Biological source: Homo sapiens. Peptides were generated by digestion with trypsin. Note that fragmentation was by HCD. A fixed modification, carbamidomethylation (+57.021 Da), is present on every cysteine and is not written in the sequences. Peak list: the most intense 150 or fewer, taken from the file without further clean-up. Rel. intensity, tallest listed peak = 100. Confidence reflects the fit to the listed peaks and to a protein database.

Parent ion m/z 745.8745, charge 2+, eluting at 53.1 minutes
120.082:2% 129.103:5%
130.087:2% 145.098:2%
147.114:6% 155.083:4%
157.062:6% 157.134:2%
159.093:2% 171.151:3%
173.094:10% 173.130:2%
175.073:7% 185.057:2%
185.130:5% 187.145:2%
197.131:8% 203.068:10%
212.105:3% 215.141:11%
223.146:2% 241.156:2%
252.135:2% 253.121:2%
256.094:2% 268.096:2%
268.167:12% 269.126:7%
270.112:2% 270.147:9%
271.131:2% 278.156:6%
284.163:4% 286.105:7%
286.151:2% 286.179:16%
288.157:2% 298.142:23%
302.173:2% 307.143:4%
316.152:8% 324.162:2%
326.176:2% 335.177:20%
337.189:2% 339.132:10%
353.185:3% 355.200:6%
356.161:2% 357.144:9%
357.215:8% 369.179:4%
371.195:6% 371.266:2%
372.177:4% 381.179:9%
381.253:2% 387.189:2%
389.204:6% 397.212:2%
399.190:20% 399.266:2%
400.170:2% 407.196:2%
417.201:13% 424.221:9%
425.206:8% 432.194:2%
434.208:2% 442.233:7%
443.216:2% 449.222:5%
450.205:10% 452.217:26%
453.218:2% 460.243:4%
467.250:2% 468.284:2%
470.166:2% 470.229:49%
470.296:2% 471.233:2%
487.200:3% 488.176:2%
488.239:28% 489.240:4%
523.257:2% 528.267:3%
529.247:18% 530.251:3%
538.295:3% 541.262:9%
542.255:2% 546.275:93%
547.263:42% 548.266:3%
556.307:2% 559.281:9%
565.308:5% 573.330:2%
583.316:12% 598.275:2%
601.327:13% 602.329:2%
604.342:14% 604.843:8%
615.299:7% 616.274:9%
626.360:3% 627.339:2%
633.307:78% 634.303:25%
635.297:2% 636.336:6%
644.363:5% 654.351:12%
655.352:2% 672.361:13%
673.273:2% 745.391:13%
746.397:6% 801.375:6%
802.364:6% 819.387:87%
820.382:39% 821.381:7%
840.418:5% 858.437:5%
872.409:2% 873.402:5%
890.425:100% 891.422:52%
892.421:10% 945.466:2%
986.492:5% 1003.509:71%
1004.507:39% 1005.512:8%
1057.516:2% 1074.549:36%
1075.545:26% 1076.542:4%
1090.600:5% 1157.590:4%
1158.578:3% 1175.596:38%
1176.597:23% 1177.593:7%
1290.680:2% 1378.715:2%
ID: N[Deamidated]SITALAWSPNGMK - 99%
PTMs: deamidation on N1
Theoretical neutral mass: 1489.7235 Da
Explained intensity: 74%
Backbone bonds with an ion: 12 of 13
Protein's organism: Homo sapiens
Measured neutral mass: 1489.734 Da
Stretches of unproven order: N1-S2
Peaks accounted for: 129.103 y1-H2O, 130.087 y1-NH3, 145.098 internal-TA-CO, 147.114 y1, 155.083 internal-TA-H2O, 157.134 internal-AL-CO, 159.093 imm. W, 173.094 internal-TA, 175.073 a2, 185.057 b2-H2O, 185.130 internal-AL, 187.145 internal-IT-CO, 197.131 internal-IT-H2O, 203.068 b2, 212.105 internal-PN, 215.141 internal-IT, 268.167 internal-ITA-H2O, 269.126 internal-PNG, 278.156 y2, 284.163 internal-SIT-H2O, 286.179 internal-ITA, 288.157 a3, 298.142 b3-H2O, 302.173 internal-SIT, 316.152 b3, 335.177 y3, 356.161 internal-SPNG, 357.215 internal-TALA, 389.204 a4, 399.190 b4-H2O, 399.266 internal-ITAL, 400.170 internal-PNGM, 417.201 b4, 432.194 y4-NH3, 449.222 y4, 460.243 a5, 470.229 b5-H2O, 471.233 b5-H2O iso1, 488.239 b5, 489.240 b5 iso1, 529.247 y5-NH3, 530.251 y5-NH3 iso1, 546.275 y5, 573.330 a6, 583.316 b6-H2O, 601.327 b6, 602.329 b6 iso1, 615.299 y6-H2O, 616.274 y6-NH3, 633.307 y6, 636.336 y12-NH3++, 644.363 a7, 654.351 b7-H2O, 655.352 b7-H2O iso1, 672.361 b7, 801.375 y7-H2O, 802.364 y7-NH3, 819.387 y7, 858.437 b8, 872.409 y8-H2O, 873.402 y8-NH3, 890.425 y8, 891.422 y8 iso1, 892.421 y8 iso2, 945.466 b9, 986.492 y9-NH3, 1003.509 y9, 1004.507 y9 iso1, 1005.512 y9 iso2, 1057.516 y10-NH3, 1074.549 y10, 1075.545 y10 iso1, 1076.542 y10 iso2, 1157.590 y11-H2O, 1158.578 y11-NH3, 1175.596 y11, 1176.597 y11 iso1, 1177.593 y11 iso2